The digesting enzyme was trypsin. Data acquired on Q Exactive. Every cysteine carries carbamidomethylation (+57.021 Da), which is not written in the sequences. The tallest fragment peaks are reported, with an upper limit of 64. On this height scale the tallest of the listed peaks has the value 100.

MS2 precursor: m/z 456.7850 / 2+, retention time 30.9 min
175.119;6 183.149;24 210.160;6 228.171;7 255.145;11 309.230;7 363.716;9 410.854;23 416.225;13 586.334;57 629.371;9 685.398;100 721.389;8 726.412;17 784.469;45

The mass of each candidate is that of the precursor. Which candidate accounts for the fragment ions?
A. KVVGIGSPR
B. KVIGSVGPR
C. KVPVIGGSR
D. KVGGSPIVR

Option A.

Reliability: almost certain
Assigned peaks: 685.398 y7 | 586.334 y6 | 784.469 y8 | 416.225 y4 | 255.145 y2-NH3 | 228.171 b2 | 309.230 b3-H2O | 210.160 b2-H2O | 175.119 y1